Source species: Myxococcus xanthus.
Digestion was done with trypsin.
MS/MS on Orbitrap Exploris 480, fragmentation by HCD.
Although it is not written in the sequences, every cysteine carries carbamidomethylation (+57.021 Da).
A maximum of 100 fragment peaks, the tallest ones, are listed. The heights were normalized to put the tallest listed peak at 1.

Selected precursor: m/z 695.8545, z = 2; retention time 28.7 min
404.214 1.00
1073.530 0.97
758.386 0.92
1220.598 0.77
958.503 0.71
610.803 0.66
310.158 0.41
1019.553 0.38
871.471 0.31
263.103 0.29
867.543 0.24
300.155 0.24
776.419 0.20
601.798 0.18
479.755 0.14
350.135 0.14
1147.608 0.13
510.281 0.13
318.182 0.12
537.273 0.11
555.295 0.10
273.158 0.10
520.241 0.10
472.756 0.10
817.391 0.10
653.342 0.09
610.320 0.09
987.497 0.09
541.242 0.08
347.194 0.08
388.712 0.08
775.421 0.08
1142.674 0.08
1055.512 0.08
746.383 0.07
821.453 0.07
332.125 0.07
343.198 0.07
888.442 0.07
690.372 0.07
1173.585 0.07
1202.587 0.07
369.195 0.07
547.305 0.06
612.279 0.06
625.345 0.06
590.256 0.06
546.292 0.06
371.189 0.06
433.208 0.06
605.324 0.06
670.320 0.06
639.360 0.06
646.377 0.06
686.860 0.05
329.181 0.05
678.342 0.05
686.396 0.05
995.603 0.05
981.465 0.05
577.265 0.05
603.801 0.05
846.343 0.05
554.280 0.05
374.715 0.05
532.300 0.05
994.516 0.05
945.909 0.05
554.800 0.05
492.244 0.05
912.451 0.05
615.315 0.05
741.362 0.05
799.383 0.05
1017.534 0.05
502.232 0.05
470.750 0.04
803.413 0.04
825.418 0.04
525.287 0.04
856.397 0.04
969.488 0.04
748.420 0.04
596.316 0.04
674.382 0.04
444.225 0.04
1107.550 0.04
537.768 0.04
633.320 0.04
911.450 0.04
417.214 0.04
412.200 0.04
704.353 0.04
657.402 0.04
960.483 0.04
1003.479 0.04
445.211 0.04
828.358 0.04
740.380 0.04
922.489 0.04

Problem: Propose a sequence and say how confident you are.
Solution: GIFDSIK[+226.0776]GEAK (prob. 0.90)

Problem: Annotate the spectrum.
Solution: internal-FD (263.103), b3 (318.182), y3-H2O (329.181), internal-FDS-H2O (332.125), y3 (347.194), internal-FDS (350.135), y4 (404.214), internal-K[+226.0776]G (412.200), b4 (433.208), y7-H2O^2 (470.750), y7^2 (479.755), a5 (492.244), b5-H2O (502.232), b5 (520.241), internal-IK[+226.0776]G (525.287), y8^2 (537.273), internal-K[+226.0776]GE (541.242), internal-SIK[+226.0776] (555.295), y9-H2O^2 (601.798), y9^2 (610.803), internal-K[+226.0776]GEA (612.279), b6-H2O (615.315), b6 (633.320), internal-DSIK[+226.0776] (670.320), y5-H2O (740.380), y5-NH3 (741.362), y5 (758.386), y6 (871.471), y7 (958.503), b7-H2O (969.488), b7 (987.497), y8-H2O (1055.512), y8 (1073.530), y9-H2O (1202.587), y9 (1220.598)

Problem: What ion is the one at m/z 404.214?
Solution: What appears at m/z 404.214 is y4, namely the last 4 residues (GEAK), charge 1+.

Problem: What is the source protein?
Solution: SPFH domain-containing protein (HNV28_27970, A0A4Y6CEV3), residues 2 to 12.

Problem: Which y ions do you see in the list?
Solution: y3, y4, y5, y6, y7, y8 and y9.

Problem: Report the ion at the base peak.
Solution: It is y4 at m/z 404.214: the last 4 residues (GEAK), charge 1+.